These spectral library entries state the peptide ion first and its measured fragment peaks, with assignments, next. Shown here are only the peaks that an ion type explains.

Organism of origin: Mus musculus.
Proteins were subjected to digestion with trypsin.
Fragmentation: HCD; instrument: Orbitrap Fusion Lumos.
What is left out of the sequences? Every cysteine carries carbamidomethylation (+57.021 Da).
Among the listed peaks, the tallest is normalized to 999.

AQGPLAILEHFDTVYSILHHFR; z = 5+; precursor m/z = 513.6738
157.133 206 int LA-CO
175.119 253 y1
185.129 127 int LA
200.103 249 b2
243.134 127 int LE
298.656 328 y4++
322.188 221 y2
337.151 190 b4-NH3
339.202 193 int GPLA
355.198 250 y5++
411.740 189 y6++
450.234 351 b5-NH3
455.256 435 y7++
459.245 659 y3
467.261 257 b5
536.787 999 y8++
538.298 512 b6
557.951 397 y13+++
558.286 532 y13+++ 13C
596.305 933 y4
638.659 273 y15+++
638.995 402 y15+++ 13C
676.356 185 y16+++
676.688 311 y16+++ 13C
694.363 177 y11++
697.352 161 b13++
709.389 744 y5
758.893 151 y12-H2O++
767.893 506 y12++
836.425 202 y13++
909.507 420 y7
1072.569 193 y8
Estimated probability: 0.99

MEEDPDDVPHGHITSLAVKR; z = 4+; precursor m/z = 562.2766
175.119 248 y1
233.095 552 a2
261.091 373 b2
328.114 381 int DPD
337.221 115 y6++
439.257 107 y12+++
439.593 140 y12+++ 13C
473.320 163 y4
505.156 109 b4
541.326 176 y10++
581.316 704 y16+++
581.651 999 y16+++ 13C
609.857 202 y11++
619.659 170 y17+++
649.379 237 y12-H2O++
658.383 868 y12++
673.432 134 y6
774.483 308 y7
822.943 170 y15++
823.448 198 y15++ 13C
871.469 366 y16++
871.972 520 y16++ 13C
887.566 113 y8
Estimated probability: 0.99

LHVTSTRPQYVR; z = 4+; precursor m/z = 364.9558
136.076 436 Y immonium
158.093 92 y1-NH3
175.119 532 y1
209.139 231 int HV-CO
223.155 247 a2
237.134 306 int HV
251.150 999 b2
274.187 436 y2
350.218 264 b3
409.734 127 y6++
437.250 257 y3
451.745 173 y7-NH3++
460.260 279 y7++
503.774 341 y8++
548.283 186 y4-NH3
662.362 268 y5
Estimated probability: 0.99